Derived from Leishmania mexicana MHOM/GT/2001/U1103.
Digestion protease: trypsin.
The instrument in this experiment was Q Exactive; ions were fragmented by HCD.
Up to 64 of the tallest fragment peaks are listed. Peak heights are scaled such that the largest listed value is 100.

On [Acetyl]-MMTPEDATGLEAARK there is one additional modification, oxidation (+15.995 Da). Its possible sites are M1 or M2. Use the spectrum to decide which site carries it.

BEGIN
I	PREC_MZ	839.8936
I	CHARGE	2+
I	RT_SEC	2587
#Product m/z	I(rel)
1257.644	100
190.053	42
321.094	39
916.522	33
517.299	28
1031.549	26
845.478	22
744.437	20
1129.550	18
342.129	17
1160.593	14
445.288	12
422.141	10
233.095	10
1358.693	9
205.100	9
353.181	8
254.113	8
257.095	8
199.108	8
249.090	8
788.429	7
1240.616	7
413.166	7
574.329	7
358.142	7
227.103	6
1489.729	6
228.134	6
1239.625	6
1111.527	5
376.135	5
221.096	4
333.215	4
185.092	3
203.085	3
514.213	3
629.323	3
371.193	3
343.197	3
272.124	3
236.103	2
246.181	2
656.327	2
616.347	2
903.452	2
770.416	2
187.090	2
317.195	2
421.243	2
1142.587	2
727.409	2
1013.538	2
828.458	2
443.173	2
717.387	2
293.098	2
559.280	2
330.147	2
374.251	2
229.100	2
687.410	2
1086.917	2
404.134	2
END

site: M1 | peptide: [Acetyl]-M[Oxidation]MTPEDATGLEAARK. With the modification on M1 there is a fit to b1 at 190.053 and y14 at 1489.729; with it on M2 there is not.

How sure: confident, 99%
Identified fragments: {"374.251": "y3", "445.288": "y4", "574.329": "y5", "687.410": "y6", "744.437": "y7", "845.478": "y8", "916.522": "y9", "1031.549": "y10", "1160.593": "y11", "1257.644": "y12", "629.323": "y12++", "1358.693": "y13", "1489.729": "y14", "190.053": "b1", "321.094": "b2", "422.141": "b3", "727.409": "y7-NH3", "828.458": "y8-NH3", "1013.538": "y10-H2O", "1142.587": "y11-H2O", "1239.625": "y12-H2O", "1240.616": "y12-NH3", "257.095": "b2-CH4SO", "358.142": "b3-CH4SO", "404.134": "b3-H2O", "293.098": "a2", "199.108": "internal-TP", "205.100": "internal-MT-CO", "227.103": "internal-PE", "233.095": "internal-MT", "254.113": "internal-EAA-H2O", "272.124": "internal-EAA", "330.147": "internal-MTP", "342.129": "internal-PED", "343.197": "internal-ATGL", "371.193": "internal-GLEA", "413.166": "internal-PEDA", "514.213": "internal-PEDAT"}